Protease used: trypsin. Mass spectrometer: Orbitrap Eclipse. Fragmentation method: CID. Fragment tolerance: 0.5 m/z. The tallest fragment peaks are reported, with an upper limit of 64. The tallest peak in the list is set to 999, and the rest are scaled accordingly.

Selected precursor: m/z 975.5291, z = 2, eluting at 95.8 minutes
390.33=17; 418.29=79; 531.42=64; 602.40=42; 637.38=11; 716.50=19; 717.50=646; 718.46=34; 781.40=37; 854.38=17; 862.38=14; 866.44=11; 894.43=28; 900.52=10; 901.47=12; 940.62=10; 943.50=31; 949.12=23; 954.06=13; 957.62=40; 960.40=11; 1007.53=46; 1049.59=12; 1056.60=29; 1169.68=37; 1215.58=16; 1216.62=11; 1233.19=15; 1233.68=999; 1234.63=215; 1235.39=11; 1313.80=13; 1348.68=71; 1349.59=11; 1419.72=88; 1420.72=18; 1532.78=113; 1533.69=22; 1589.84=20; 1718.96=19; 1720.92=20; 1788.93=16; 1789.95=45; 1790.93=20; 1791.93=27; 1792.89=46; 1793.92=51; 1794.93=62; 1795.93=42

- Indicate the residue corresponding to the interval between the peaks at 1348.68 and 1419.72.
  Between the peaks lies a gap of 71.04, matching alanine (A), for which the residue mass is 71.04.

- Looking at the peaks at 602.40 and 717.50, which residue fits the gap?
  gap=115.10; residue=aspartate (D); residue mass=115.03

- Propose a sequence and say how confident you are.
  #1 [TMTpro]-LLADPELLGSFEEGR, probability 99%

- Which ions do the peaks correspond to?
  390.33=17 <a(1)>; 418.29=79 <b(1)>; 531.42=64 <b(2)>; 602.40=42 <b(3)>; 637.38=11 <?>; 716.50=19 <?>; 717.50=646 <b(4)>; 718.46=34 <b(4) iso1>; 781.40=37 <y(7)>; 854.38=17 <?>; 862.38=14 <?>; 866.44=11 <?>; 894.43=28 <y(8)>; 900.52=10 <?>; 901.47=12 <?>; 940.62=10 <?>; 943.50=31 <b(6)>; 949.12=23 <?>; 954.06=13 <?>; 957.62=40 <?>; 960.40=11 <?>; 1007.53=46 <y(9)>; 1049.59=12 <?>; 1056.60=29 <b(7)>; 1169.68=37 <b(8)>; 1215.58=16 <y(11)-H2O>; 1216.62=11 <?>; 1233.19=15 <?>; 1233.68=999 <y(11)>; 1234.63=215 <y(11) iso1>; 1235.39=11 <?>; 1313.80=13 <b(10)>; 1348.68=71 <y(12)>; 1349.59=11 <y(12) iso1>; 1419.72=88 <y(13)>; 1420.72=18 <y(13) iso1>; 1532.78=113 <y(14)>; 1533.69=22 <y(14) iso1>; 1589.84=20 <?>; 1718.96=19 <b(13)>; 1720.92=20 <?>; 1788.93=16 <?>; 1789.95=45 <?>; 1790.93=20 <?>; 1791.93=27 <?>; 1792.89=46 <?>; 1793.92=51 <?>; 1794.93=62 <?>; 1795.93=42 <?>

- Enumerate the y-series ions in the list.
  y7, y8, y9, y11, y12, y13 and y14.

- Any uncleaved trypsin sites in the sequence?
  The peptide contains none.

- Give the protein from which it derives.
  Putative 6-phospho-beta-glucosidase (KY5_7006, A0A291QKL9), residues 213 to 227.